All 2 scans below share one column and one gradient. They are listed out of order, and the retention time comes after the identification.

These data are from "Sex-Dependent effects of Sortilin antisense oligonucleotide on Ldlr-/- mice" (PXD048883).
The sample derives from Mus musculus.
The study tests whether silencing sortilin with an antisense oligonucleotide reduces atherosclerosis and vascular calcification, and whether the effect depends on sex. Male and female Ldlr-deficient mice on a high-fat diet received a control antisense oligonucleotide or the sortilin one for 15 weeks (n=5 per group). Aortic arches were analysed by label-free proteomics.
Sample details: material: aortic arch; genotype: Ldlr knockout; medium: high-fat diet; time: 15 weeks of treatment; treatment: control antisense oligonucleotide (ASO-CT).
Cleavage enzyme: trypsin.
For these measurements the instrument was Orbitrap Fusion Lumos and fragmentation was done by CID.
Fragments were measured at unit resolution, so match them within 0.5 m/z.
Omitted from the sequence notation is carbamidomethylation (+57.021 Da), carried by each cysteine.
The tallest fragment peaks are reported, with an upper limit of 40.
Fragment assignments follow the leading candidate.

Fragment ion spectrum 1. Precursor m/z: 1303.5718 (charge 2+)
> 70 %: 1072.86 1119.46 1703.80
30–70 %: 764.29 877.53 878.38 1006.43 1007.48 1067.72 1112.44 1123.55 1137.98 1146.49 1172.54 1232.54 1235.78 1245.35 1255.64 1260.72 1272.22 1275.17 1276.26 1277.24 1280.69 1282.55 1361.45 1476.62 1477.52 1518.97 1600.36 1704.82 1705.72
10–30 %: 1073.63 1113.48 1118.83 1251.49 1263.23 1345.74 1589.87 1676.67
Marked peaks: 764.29 y6 | 1006.43 y8 +EL | 1119.46 y9 +L | 1232.54 y10 +L | 1361.45 y11 +E | 1476.62 y12 +D | 1589.87 y13 +I | 1703.80 y14 +N | 1137.98 y19^2 | 1245.35 b11 | 1112.44 b10-H2O | 1007.48 y8 M+1 | 1477.52 y12 M+1 | 1704.82 y14 M+1
First choice: ESDMPDEVNIDELLELDSEEER [near certain, 99%]
Eluted at 89.3 min

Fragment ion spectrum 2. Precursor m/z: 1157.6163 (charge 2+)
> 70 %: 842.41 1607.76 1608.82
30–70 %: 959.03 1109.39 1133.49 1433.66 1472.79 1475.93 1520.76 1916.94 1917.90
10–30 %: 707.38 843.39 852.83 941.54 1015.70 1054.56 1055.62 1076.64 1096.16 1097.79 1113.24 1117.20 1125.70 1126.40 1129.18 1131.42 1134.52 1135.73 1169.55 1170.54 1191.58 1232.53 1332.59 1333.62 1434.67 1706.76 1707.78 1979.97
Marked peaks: 842.41 y8 | 941.54 y9 +V | 1054.56 y10 +L | 1169.55 y11 +D | 1332.59 y12 +Y | 1433.66 y13 +T | 1520.76 y14 +S | 1607.76 y15 +S | 1706.76 y16 +V | 1916.94 y18 +PL | 959.03 y18^2 | 1015.70 y19^2 +L | 707.38 b7 | 1472.79 b14 | 1979.97 b19 | 843.39 y8 M+1 | 1170.54 y11 M+1 | 1333.62 y12 M+1 | 1434.67 y13 M+1 | 1608.82 y15 M+1 | 1707.78 y16 M+1 | 1917.90 y18 M+1
First choice: VANLPLVSSTYDLVSSAYVSTK [near certain, 99%]
Eluted at 88.5 min